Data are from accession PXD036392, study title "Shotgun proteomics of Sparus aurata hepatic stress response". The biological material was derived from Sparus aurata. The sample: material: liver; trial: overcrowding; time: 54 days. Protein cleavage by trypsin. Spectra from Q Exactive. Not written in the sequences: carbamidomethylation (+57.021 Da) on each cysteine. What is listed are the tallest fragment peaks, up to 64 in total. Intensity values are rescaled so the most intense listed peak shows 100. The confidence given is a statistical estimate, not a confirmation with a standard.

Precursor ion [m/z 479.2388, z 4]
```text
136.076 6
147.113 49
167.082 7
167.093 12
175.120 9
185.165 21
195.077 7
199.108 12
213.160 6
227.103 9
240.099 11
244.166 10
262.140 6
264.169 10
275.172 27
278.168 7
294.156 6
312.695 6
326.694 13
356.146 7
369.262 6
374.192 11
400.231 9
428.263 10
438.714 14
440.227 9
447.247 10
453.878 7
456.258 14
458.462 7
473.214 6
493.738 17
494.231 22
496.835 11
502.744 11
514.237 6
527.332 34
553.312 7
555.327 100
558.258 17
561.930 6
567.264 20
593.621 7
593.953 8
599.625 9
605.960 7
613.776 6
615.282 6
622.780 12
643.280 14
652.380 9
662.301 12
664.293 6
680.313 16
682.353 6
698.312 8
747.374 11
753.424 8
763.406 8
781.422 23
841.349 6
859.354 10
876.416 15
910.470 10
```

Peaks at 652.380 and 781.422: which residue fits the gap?
The two peaks differ by 129.042; this matches glutamate (E), residue mass 129.043.

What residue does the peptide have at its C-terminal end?
Lysine (K)

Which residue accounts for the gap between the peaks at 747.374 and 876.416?
The observed gap, 129.042, agrees with the residue mass of glutamate (E), 129.043.

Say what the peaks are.
147.113  y1
275.172  y3
747.374  y8
374.192  y8^2
876.416  y9
438.714  y9^2
502.744  y10^2
567.264  y11^2
680.313  y13^2
453.878  y13^3
213.160  b2
369.262  b3
555.327  b5
278.168  b5^2
652.380  b6
326.694  b6^2
781.422  b7
910.470  b8
493.738  y10-H2O^2
494.231  y10-NH3^2
558.258  y11-H2O^2
622.780  y12-H2O^2
763.406  b7-H2O
185.165  a2
527.332  a5
753.424  a7
199.108  int. EP-CO
227.103  int. EP
356.146  int. EPE
440.227  int. RGEP
456.258  int. IRGE

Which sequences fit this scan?
VIRGEPEEQEGSRGDGAK (99%)

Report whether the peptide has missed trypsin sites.
2; cleavage was missed after R3 and R13.

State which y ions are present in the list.
y1, y3, y8, y9, y10, y11 and y13.